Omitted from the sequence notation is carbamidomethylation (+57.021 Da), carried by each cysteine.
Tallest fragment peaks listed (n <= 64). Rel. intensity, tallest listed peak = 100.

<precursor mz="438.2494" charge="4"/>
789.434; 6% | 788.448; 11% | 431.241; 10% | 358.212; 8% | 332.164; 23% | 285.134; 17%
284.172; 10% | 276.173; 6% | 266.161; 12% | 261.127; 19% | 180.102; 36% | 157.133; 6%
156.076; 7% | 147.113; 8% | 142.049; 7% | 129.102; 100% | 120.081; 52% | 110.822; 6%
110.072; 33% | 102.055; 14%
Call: LM(ox)ALELFKPFIFHK
P(correct): 90%
Calculated monoisotopic mass: 1748.9688 Da; Precursor error: -0.2 ppm; Bonds covered: 6 of 13; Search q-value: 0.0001; Protein: DNA-directed RNA polymerase subunit beta' (rpoC, Q0K607)
Matched peaks: y1-H2O 129.102, F immonium 120.081, H immonium 110.072, b3 332.164, b2 261.127, internal FH 285.134, E immonium 102.055, y2-H2O 266.161, y6 788.448, y3 431.241, y2 284.172, y1 147.113, internal PFI 358.212, internal FK 276.173

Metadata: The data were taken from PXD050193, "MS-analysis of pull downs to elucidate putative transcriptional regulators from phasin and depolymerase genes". This one is from Cupriavidus necator H16. Biotinylated promoter DNA on streptavidin magnetic beads pulled down proteins from French-press lysates. Eluates were separated by SDS-PAGE, then in-gel reduced, alkylated and trypsin-digested, and desalted on C18 StageTips. Analysis used a 50 cm C18 nanoLC column on a Q Exactive HF, DDA top10 HCD. The sample: strain: Re2058/pCB113 (derived from H16); material: promoter pull-down eluate from crude protein extract; medium: mineral salts medium with canola oil and urea; treatment: promoter DNA pull-down. Digestion enzyme: trypsin. MS used: Q Exactive HF. Fragments with a clear isotope pattern were recalculated as singly charged ions.